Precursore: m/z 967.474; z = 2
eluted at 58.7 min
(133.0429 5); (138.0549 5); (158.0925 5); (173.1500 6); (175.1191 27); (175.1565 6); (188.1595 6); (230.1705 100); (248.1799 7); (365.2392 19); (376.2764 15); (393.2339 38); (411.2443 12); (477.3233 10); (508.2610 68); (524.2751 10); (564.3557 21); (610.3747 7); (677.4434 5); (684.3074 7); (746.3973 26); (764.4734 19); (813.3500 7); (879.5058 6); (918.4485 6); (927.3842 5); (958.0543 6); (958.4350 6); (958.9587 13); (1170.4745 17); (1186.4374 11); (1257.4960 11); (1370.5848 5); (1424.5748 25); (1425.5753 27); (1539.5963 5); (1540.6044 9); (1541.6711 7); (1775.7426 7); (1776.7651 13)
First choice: [TMT6plex]-YMC[Carbamidomethyl]ENQDSISTK[TMT6plex]
How sure: almost certain
PTMs: a TMT 6/10/11-plex tag on the N-terminus, carbamidomethylation on C3 and a TMT 6/10/11-plex tag on K12 | Backbone bonds with an ion: 11 of 11 | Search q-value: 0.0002 | Source protein: Albumin (ALB, P49822) | Organism: Canis lupus | Observed mass: 1932.933 Da | Stretches of unproven order: none
Fragment assignments: Imm-C(cam) = 133.0429; intact tag = 230.1705; a1 = 365.2392; y1 = 376.2764; b1 = 393.2339; y2 = 477.3233; b2 = 524.2751; y3 = 564.3557; y4 = 677.4434; b3 = 684.3074; y5 = 764.4734; b4 = 813.3500; y6 = 879.5058; b5 = 927.3842; precursor-NH3^2+ = 958.9587; b7 = 1170.4745; b8 = 1257.4960; b9 = 1370.5848

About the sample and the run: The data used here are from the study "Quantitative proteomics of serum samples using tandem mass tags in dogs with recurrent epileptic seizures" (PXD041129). Organism of origin: Canis lupus. Serum proteomes of dogs were compared across four groups: healthy controls, idiopathic epilepsy with antiepileptic medication, idiopathic epilepsy without medication, and structural epilepsy. Samples were labeled with TMT six-plex and pooled with an internal standard. Recorded for this sample: material: serum. Enzyme used for proteolysis: trypsin. The instrument used was Q Exactive.